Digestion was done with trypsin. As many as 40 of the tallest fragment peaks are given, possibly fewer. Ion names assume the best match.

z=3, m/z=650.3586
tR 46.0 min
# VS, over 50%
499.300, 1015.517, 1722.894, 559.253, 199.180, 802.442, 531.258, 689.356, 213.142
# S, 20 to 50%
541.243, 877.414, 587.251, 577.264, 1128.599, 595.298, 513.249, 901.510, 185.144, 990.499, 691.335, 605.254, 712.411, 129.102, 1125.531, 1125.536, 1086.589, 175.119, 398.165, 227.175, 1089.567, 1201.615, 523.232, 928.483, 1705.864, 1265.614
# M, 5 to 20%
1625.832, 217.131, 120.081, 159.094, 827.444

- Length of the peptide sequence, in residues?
  Residue count: 17.

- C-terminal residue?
  R, that is, arginine.

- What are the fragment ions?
  175.119 (y1+), 499.300 (y4+), 712.411 (y6+), 827.444 (y7+), 928.483 (y8+), 1015.517 (y9+), 1128.599 (y10+), 1625.832 (y14+), 1722.894 (y15+), 227.175 (b2+), 1705.864 (y15-NH3+), 199.180 (a2+), 595.298 (internal PFVNH), 120.081 (F immonium)

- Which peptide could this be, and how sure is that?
  ILPFVNHLSTDNVPNIR [0.99]